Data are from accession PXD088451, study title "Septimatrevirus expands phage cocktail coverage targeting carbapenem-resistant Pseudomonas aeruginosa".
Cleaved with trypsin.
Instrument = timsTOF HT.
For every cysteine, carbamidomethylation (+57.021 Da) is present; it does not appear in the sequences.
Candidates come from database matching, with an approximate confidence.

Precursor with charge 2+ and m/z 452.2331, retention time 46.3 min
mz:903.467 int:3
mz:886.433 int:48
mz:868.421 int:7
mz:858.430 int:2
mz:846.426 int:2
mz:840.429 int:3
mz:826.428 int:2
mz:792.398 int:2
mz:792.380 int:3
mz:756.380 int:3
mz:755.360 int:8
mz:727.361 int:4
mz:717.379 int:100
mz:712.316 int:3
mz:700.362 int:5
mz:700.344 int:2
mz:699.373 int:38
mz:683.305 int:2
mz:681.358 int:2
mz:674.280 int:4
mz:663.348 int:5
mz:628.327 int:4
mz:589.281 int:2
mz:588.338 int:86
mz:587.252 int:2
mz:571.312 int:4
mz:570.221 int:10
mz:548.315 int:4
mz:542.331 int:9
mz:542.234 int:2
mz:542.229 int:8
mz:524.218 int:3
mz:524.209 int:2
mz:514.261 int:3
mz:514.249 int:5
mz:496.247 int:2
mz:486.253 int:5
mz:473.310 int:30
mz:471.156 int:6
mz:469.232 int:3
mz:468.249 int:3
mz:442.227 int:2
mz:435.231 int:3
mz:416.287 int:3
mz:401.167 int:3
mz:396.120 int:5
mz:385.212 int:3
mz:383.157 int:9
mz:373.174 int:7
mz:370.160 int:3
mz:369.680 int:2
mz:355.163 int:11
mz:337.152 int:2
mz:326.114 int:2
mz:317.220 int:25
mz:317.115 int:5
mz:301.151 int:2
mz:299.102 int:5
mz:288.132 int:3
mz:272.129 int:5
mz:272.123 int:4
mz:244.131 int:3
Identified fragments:
* 272.123 = int. DGV
* 288.132 = a2+
* 317.220 = y3+
* 385.212 = int. DGVL
* 401.167 = int. EDGV
* 416.287 = y4+
* 473.310 = y5+
* 571.312 = y6-NH3+
* 587.252 = b5+
* 588.338 = y6+
* 699.373 = y7-H2O+
* 700.344 = b6+
* 717.379 = y7+
Putative peptide: WEDGVLGK
Confidence: 0.99
Molecular formula: C41H62N10O13; Precursor mass error: +2.1 ppm; Bond coverage: 6 of 7; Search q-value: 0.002; From protein: Internal (Core) protein (A0A6M4B765); Location: 304-311; Neutral mass: 902.452 Da; Order not fixed by the main ion series: G7-K8